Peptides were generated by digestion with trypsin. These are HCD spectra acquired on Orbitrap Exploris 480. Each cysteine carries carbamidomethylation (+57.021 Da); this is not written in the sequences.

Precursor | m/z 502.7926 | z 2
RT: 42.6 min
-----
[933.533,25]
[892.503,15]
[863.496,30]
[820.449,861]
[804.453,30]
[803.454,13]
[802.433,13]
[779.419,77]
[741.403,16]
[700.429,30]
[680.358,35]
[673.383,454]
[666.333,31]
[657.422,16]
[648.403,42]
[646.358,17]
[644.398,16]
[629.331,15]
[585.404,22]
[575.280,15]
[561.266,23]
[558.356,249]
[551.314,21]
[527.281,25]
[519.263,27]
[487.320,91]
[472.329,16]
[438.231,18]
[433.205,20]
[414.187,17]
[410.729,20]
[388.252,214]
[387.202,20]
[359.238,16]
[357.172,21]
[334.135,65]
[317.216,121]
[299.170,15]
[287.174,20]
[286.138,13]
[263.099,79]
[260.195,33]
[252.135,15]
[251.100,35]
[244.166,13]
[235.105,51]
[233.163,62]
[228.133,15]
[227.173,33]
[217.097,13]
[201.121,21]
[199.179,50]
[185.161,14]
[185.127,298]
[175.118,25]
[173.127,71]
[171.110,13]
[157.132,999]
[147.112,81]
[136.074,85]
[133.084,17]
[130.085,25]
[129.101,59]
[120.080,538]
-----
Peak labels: {"147.112": "y1 +K", "260.195": "y2 +L", "317.216": "y3 +G", "388.252": "y4 +A", "487.320": "y5 +V", "244.166": "y5^2+", "558.356": "y6 +A", "673.383": "y7 +D", "820.449": "y8 +F", "410.729": "y8^2+", "933.533": "y9 +L", "185.127": "b2 +AL", "129.101": "y1-H2O", "130.085": "y1-NH3", "802.433": "y8-H2O", "157.132": "a2", "171.110": "internal AV", "228.133": "internal VAG", "235.105": "internal FD-CO", "263.099": "internal FD", "286.138": "internal DAV", "299.170": "internal AVAG", "334.135": "internal FDA", "357.172": "internal DAVA", "433.205": "internal FDAV", "120.080": "imm F"}
Suggested sequence: ALFDAVAGLK
How sure: 99%
Competing matches: -
Mods: none | Elemental formula: C47H77N11O13 | Precursor mass error: +0.4 ppm | Intensity explained: 80% | Backbone bonds with an ion: 9 of 9 | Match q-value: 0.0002 | Precursor neutral mass: 1003.571 Da | Residues the ladder does not order: none
Likely co-fragmented peptide: AAYDLLALR, charge 2, m/z 503.29; its peaks: y1 175.118, y3 359.238, y5 585.404, y6 700.429, y7 863.496